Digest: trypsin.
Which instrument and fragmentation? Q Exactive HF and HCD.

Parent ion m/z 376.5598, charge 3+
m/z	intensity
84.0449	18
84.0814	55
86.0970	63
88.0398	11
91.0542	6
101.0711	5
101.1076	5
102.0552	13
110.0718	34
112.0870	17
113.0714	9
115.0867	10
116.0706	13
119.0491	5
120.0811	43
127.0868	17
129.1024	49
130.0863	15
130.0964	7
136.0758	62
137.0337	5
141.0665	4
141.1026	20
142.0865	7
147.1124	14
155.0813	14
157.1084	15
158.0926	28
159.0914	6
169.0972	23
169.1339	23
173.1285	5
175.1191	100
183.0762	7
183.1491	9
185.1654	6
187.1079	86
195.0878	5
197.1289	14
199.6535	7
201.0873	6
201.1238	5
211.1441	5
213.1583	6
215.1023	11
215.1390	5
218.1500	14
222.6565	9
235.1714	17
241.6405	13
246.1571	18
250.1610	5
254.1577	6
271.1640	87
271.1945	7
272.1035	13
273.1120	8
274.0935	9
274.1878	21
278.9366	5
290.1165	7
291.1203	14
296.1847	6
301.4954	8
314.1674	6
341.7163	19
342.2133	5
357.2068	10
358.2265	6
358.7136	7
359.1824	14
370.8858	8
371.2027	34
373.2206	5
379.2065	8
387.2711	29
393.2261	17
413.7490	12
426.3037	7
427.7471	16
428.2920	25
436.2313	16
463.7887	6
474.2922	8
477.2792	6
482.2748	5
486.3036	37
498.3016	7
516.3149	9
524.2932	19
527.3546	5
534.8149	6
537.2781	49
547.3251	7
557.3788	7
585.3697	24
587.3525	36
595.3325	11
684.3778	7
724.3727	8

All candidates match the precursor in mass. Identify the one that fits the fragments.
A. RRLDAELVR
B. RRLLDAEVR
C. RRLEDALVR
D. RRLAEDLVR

Answer: A
Matched b and y ion counts: 10 for A, 5 for B, 7 for C and 7 for D.

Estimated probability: 99%
Identified fragments: 84.0449: imm(E-H2O), 86.0970: imm(L/I), 88.0398: imm(D), 102.0552: imm(E), 112.0870: imm(R-NH3), 157.1084: b2++, 158.0926: y1-NH3, 175.1191: y1, 271.1640: b4++, 274.1878: y2, 296.1847: b2-NH3, 370.8858: parent-NH3+++, 371.2027: b6++, 387.2711: y3, 427.7471: b7++, 477.2792: b8++, 498.3016: y4-H2O, 516.3149: y4, 524.2932: b4-NH3, 587.3525: y5, 595.3325: b5-NH3, 724.3727: b6-NH3